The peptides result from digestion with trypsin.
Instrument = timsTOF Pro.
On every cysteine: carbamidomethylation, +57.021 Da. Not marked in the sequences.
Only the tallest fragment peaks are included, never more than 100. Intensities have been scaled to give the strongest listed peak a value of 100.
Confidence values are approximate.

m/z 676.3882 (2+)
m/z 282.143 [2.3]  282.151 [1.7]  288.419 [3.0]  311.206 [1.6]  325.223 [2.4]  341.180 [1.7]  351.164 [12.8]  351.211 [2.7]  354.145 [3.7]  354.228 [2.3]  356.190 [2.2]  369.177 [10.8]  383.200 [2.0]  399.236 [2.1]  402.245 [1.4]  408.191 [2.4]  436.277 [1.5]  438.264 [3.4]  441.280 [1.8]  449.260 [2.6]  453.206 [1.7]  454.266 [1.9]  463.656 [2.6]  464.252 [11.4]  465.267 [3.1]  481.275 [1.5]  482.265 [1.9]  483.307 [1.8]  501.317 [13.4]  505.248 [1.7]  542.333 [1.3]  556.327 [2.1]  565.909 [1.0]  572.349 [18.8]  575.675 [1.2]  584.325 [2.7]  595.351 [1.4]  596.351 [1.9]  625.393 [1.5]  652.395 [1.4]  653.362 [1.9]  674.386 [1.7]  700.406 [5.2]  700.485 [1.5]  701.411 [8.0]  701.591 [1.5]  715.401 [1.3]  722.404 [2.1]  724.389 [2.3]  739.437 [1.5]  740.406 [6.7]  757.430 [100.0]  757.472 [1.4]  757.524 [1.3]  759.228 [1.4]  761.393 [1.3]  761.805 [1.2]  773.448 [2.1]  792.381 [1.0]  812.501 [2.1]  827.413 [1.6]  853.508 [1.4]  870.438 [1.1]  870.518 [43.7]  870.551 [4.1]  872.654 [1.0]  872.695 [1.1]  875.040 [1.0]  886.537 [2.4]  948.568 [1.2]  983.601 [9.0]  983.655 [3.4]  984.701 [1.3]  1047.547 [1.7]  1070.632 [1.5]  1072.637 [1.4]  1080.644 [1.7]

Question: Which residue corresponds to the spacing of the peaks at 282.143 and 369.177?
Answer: A residue mass of 87.032, that of serine (S), matches the observed gap of 87.034.

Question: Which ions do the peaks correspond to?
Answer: 402.25 y3, 501.32 y4, 572.35 y5, 700.41 y6, 757.43 y7, 870.52 y8, 983.60 y9, 1070.63 y10, 282.14 b3, 369.18 b4, 482.27 b5, 595.35 b6, 483.31 y4-H2O, 740.41 y7-NH3, 351.16 b4-H2O, 464.25 b5-H2O, 1047.55 b11-NH3, 341.18 a4, 454.27 a5, 356.19 internal-GQAV

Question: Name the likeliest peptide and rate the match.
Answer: (pyro)-QAVSLLGQAVNIR
Estimated probability: 0.99
Other candidates: nothing close

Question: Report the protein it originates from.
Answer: Proteoglycan 4b (prg4b, A0A8D0D7H1, Sander lucioperca), residues 675 to 687.

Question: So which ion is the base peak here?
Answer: m/z 757.430: y7, the last 7 residues (GQAVNIR), charge 1+.